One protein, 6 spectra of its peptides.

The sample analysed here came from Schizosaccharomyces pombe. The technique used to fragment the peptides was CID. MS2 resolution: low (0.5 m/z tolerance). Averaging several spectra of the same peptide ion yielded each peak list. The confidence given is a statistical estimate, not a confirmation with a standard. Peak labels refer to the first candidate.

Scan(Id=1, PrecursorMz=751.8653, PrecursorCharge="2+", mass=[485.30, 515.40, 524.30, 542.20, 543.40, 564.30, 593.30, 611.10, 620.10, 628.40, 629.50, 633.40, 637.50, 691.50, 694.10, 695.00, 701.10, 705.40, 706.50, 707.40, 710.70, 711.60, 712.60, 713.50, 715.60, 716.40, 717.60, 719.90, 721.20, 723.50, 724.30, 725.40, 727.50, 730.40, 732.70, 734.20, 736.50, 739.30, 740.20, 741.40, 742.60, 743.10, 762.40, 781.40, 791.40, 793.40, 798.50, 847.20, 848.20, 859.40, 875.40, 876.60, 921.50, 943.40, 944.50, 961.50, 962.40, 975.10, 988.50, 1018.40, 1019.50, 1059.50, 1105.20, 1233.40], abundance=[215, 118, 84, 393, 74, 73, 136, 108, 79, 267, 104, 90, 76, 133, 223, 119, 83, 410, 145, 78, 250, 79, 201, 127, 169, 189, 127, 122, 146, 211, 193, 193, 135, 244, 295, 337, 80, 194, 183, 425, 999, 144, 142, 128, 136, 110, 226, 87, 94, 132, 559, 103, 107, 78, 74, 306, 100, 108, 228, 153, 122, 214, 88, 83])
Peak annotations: 485.30 (y5) | 542.20 (y6 +G) | 705.40 (y7 +Y) | 762.40 (y8 +G) | 875.40 (y9 +I) | 988.50 (y10 +I) | 1059.50 (y11 +A) | 637.50 (y13(2+) +TL) | 628.40 (b6) | 741.40 (b7 +I) | 798.50 (b8 +G) | 961.50 (b9 +Y) | 723.50 (b7-18) | 781.40 (b8-17) | 943.40 (b9-18) | 742.60 (p-18(2+)) | 629.50 (b6 M+1) | 706.50 (y7 M+1) | 876.60 (y9 M+1) | 962.40 (b9 M+1)
Proposed sequence: NDTLAIIGYGSQGHG [99%]

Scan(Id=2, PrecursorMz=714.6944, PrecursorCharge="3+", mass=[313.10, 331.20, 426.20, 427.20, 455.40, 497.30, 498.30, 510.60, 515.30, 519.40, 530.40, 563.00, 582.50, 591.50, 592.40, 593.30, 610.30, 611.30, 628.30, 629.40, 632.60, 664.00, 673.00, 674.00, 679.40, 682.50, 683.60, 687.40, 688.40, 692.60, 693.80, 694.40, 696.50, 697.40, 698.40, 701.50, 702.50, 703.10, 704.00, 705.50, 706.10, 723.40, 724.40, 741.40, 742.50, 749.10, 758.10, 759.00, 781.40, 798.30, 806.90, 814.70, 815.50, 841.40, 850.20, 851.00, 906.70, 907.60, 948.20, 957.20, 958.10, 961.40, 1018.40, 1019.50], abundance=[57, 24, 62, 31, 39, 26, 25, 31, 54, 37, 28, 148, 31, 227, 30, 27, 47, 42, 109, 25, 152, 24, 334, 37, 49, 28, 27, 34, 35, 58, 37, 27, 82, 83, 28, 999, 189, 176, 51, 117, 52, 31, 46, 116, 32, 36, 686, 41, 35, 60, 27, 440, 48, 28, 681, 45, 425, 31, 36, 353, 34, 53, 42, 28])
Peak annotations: 530.40 (y5) | 519.40 (y10(2+)) | 563.00 (y11(2+) +S) | 591.50 (y12(2+) +G) | 673.00 (y13(2+) +Y) | 701.50 (y14(2+) +G) | 758.10 (y15(2+) +I) | 814.70 (y16(2+) +I) | 850.20 (y17(2+) +A) | 906.70 (y18(2+) +L) | 957.20 (y19(2+) +T) | 331.20 (b3 +NDT) | 515.30 (b5 +LA) | 628.30 (b6 +I) | 741.40 (b7 +I) | 961.40 (b9 +GY) | 1018.40 (b10 +G) | 806.90 (b16(2+)) | 697.40 (y7-18) | 313.10 (b3-18) | 426.20 (b4-18) | 610.30 (b6-18) | 723.40 (b7-18) | 705.50 (b14-18(2+)) | 629.40 (b6 M+1) | 742.50 (b7 M+1) | 1019.50 (b10 M+1)
Proposed sequence: NDTLAIIGYGSQGHGQGLNAR [99%]

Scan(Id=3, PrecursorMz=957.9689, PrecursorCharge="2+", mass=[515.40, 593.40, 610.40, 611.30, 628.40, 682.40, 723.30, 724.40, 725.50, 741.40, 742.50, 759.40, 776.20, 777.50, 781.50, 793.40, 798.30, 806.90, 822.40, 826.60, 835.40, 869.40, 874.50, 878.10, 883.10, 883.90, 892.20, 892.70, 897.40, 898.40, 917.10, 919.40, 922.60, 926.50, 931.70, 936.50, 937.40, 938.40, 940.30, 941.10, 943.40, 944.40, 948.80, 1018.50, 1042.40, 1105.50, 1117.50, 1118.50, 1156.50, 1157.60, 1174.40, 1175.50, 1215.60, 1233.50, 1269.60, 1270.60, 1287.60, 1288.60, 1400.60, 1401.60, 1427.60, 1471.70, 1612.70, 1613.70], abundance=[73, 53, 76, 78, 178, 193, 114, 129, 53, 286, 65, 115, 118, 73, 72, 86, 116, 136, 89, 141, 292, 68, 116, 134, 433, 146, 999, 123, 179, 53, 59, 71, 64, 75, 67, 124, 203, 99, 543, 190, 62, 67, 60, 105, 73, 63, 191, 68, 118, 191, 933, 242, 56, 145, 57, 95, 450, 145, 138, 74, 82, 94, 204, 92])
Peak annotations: 682.40 (y7) | 897.40 (y9 +SQ) | 1117.50 (y11 +YG) | 1174.40 (y12 +G) | 1287.60 (y13 +I) | 1400.60 (y14 +I) | 1471.70 (y15 +A) | 515.40 (b5) | 628.40 (b6 +I) | 741.40 (b7 +I) | 798.30 (b8 +G) | 1018.50 (b10 +YG) | 1105.50 (b11 +S) | 1233.50 (b12 +Q) | 1427.60 (b14 +GH) | 1612.70 (b16 +GQ) | 806.90 (b16(2+)) | 936.50 (y10-18) | 937.40 (y10-17) | 1156.50 (y12-18) | 1269.60 (y13-18) | 1270.60 (y13-17) | 610.40 (b6-18) | 611.30 (b6-17) | 723.30 (b7-18) | 724.40 (b7-17) | 781.50 (b8-17) | 943.40 (b9-18) | 944.40 (b9-17) | 1215.60 (b12-18) | 883.10 (b18-18(2+)) | 793.40 (y8-17 or y16(2+)) | 892.20 (b18(2+) or y18-18(2+)) | 725.50 (b7-17 M+1) | 742.50 (b7 M+1) | 898.40 (y9 M+1) | 938.40 (y10-17 M+1) | 1118.50 (y11 M+1) | 1175.50 (y12 M+1) | 1288.60 (y13 M+1) | 1401.60 (y14 M+1) | 1613.70 (b16 M+1)
Proposed sequence: NDTLAIIGYGSQGHGQGLN [99%]

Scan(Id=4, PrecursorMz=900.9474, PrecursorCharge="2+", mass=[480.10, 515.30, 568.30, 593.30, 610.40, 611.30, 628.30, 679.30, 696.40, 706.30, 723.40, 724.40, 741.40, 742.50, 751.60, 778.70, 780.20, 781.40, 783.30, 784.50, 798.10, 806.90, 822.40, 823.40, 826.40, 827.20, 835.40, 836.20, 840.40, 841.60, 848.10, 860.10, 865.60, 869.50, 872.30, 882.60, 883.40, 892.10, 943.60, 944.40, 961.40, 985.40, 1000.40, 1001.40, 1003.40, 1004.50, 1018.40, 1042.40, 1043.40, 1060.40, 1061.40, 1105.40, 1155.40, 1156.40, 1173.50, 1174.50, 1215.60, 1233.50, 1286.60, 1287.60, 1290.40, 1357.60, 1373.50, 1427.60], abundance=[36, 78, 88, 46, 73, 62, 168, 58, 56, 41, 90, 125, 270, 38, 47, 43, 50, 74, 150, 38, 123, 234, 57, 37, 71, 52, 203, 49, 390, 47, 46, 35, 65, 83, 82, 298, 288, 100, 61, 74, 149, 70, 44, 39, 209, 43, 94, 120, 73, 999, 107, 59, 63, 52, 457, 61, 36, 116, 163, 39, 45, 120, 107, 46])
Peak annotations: 568.30 (y6) | 696.40 (y7 +Q) | 783.30 (y8 +S) | 840.40 (y9 +G) | 1003.40 (y10 +Y) | 1060.40 (y11 +G) | 1173.50 (y12 +I) | 1286.60 (y13 +I) | 1357.60 (y14 +A) | 515.30 (b5) | 628.30 (b6 +I) | 741.40 (b7 +I) | 961.40 (b9 +GY) | 1018.40 (b10 +G) | 1105.40 (b11 +S) | 1233.50 (b12 +Q) | 1427.60 (b14 +GH) | 806.90 (b16(2+) +GQ) | 822.40 (y9-18) | 985.40 (y10-18) | 1042.40 (y11-18) | 1155.40 (y12-18) | 610.40 (b6-18) | 723.40 (b7-18) | 724.40 (b7-17) | 781.40 (b8-17) | 944.40 (b9-17) | 1000.40 (b10-18) | 1215.60 (b12-18) | 892.10 (p-18(2+)) | 742.50 (b7 M+1) | 841.60 (y9 M+1) | 1004.50 (y10 M+1) | 1061.40 (y11 M+1) | 1174.50 (y12 M+1) | 1287.60 (y13 M+1)
Proposed sequence: NDTLAIIGYGSQGHGQGL [99%]

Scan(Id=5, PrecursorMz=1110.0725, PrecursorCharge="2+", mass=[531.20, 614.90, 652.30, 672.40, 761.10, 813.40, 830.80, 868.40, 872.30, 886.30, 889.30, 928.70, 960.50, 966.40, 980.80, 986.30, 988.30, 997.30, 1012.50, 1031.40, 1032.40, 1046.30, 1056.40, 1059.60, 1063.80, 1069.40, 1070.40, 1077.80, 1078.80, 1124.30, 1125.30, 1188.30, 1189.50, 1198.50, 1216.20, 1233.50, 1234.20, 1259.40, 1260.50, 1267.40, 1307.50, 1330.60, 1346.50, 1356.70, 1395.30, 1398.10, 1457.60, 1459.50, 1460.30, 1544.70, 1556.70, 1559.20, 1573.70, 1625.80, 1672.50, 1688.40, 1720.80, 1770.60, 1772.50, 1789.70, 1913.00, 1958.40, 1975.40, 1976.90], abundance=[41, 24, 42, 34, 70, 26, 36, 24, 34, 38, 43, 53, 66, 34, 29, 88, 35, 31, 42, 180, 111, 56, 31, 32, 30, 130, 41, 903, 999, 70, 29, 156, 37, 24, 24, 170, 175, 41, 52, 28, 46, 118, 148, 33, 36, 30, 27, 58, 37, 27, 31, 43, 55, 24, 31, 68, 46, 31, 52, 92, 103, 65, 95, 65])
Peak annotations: 531.20 (y4) | 761.10 (y6 +TE) | 889.30 (y7 +Q) | 960.50 (y8 +A) | 1031.40 (y9 +A) | 1233.50 (y11 +SD) | 1346.50 (y12 +L) | 1459.50 (y13 +L) | 1573.70 (y14 +N) | 1720.80 (y15 +M(+15.99)) | 986.30 (b9) | 1188.30 (b11 +SD) | 1259.40 (b12 +A) | 1330.60 (b13 +A) | 1789.70 (b17) | 872.30 (y7-17) | 1556.70 (y14-17) | 1056.40 (b10-17) | 1032.40 (y9 M+1) | 1189.50 (b11 M+1) | 1460.30 (y13 M+1)
Proposed sequence: KGSIIM(+15.99)NLLSDAAQTETWPK [99%]

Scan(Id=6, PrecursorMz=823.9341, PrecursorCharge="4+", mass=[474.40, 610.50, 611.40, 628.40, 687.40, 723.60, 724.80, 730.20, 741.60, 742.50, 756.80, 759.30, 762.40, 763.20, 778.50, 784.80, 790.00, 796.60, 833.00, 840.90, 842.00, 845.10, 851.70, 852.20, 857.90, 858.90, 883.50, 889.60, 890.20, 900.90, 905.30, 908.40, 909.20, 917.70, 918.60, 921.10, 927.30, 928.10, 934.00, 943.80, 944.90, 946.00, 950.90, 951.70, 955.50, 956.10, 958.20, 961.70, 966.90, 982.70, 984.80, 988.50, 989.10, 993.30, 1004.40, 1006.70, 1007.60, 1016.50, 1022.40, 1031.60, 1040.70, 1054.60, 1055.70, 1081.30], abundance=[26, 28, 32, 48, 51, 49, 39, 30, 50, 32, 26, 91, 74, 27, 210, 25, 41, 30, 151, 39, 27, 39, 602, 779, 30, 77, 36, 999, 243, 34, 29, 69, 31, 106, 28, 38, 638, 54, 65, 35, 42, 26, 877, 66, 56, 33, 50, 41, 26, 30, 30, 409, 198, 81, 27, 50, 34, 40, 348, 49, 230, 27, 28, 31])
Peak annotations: 1054.60 (y10) | 759.30 (y22(3+)) | 778.50 (y23(3+) +G) | 851.70 (y25(3+) +GY) | 889.60 (y26(3+) +I) | 927.30 (y27(3+) +I) | 950.90 (y28(3+) +A) | 628.40 (b6) | 917.70 (b27(3+)) | 1040.70 (b31(3+)) | 993.30 (y19-18(2+)) | 988.50 (y29(3+) or b29(3+))
Proposed sequence: NDTLAIIGYGSQGHGQGLNARDQGLNVIVGVR [99%]

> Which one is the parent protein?
Probable ketol-acid reductoisomerase, mitochondrial (ilv5, P78827).

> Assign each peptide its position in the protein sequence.
NDTLAIIGYGSQGHG (84-98), NDTLAIIGYGSQGHGQGL (84-101), NDTLAIIGYGSQGHGQGLN (84-102), NDTLAIIGYGSQGHGQGLNAR (84-104), NDTLAIIGYGSQGHGQGLNARDQGLNVIVGVR (84-115), KGSIIMNLLSDAAQTETWPK (144-163).

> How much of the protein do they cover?
They cover 52 of 404 residues (13%).